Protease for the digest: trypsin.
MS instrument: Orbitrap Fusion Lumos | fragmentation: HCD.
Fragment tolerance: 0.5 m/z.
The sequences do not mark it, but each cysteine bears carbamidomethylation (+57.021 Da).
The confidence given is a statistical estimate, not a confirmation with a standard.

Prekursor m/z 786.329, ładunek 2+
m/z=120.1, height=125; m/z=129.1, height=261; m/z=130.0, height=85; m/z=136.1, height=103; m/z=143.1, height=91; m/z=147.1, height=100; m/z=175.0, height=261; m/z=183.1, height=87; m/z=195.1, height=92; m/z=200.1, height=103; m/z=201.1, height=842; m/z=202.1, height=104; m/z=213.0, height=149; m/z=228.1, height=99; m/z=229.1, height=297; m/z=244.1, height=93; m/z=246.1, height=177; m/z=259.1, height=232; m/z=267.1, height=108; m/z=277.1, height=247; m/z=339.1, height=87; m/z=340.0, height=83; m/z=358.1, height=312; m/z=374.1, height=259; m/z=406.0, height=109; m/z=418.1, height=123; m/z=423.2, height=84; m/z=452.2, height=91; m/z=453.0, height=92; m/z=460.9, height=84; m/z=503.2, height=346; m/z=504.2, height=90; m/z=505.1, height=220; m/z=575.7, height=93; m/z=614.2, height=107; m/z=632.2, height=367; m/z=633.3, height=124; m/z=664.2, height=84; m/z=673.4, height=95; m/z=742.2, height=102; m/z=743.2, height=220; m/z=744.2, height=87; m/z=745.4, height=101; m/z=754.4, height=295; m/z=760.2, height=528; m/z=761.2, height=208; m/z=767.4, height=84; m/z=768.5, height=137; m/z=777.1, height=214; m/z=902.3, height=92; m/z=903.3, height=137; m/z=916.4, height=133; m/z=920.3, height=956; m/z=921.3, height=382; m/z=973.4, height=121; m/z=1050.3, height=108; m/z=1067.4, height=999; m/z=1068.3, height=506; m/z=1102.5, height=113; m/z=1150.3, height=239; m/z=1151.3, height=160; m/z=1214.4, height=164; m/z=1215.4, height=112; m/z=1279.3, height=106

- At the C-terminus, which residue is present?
  R, that is, arginine.

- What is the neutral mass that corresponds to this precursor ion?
  The neutral mass is 1570.643 Da, from (m/z − 1.00728) × 2.

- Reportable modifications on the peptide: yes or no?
  Yes, the peptide bears oxidation on M4.

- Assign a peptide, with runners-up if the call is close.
  DIEM[+15.9949]FCQEEQAR
Reliability: 99%

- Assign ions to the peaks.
  120.1,F immonium
175.0,y1
201.1,a2
228.1,y2-18
229.1,b2 or y2-17
246.1,y2
358.1,b3
374.1,y3
460.9,y7^2+
503.2,y4
504.2,y4 isotope
505.1,b4
614.2,y5-18
632.2,y5
633.3,y5 isotope
743.2,y6-17
744.2,y6-17 isotope
760.2,y6
761.2,y6 isotope
902.3,y7-18
903.3,y7-17
920.3,y7
921.3,y7 isotope
1050.3,y8-17
1067.4,y8
1068.3,y8 isotope
1214.4,y9
1215.4,y9 isotope

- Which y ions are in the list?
  y1, y2, y3, y4, y5, y6, y7, y8 and y9.

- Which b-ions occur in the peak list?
  b3 and b4.